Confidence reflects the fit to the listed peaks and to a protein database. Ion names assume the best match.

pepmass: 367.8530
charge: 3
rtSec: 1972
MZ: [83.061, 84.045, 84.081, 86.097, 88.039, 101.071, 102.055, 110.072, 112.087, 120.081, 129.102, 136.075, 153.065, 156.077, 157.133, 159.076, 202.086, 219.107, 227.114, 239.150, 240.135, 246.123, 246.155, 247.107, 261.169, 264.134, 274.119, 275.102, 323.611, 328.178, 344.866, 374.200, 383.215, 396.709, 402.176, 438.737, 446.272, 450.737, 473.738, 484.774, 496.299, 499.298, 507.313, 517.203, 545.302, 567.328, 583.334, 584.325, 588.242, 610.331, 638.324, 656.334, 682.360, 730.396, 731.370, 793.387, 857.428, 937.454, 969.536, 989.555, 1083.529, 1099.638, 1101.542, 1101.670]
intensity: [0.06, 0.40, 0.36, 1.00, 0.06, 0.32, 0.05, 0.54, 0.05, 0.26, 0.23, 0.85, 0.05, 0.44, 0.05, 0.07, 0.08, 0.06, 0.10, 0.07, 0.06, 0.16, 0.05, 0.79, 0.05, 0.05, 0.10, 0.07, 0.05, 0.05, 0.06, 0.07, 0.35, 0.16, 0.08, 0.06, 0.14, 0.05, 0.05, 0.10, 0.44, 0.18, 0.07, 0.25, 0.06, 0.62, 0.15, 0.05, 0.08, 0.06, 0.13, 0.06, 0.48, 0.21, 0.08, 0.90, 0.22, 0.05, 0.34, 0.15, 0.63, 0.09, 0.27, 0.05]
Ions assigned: 86.097 L/I immonium, 793.387 y7-NH3, 136.075 Y immonium, 567.328 y5, 110.072 H immonium, 682.360 y6, 156.077 y1, 496.299 y4, 84.045 Q-NH3 immonium, 383.215 y3, 101.071 a1, 1101.542 prec, 517.203 b4-H2O, 857.428 b7-H2O, 396.709 y7-H2O^2+, 274.119 b2-H2O, 227.114 y2, 402.176 b3-H2O, 588.242 b5-H2O, 275.102 b2-NH3, 88.039 D immonium, 112.087 R-NH3 immonium, 473.738 b8^2+, 264.134 a2
Top candidate: QYQDAIRAH 99%
Modified residues: none; Chemical formula: C47H72N16O15; Theoretical neutral mass: 1100.5363 Da; Mass error: +0.8 ppm; Matched intensity: 59%; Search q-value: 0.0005; Measured neutral mass: 1100.537 Da

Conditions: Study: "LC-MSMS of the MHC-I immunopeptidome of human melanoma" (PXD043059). The origin of the sample is Homo sapiens. Conditions of this sample: extract: MHC class I immunoprecipitated peptides. No protease was used to prepare these peptides. Data acquired on orbitrap.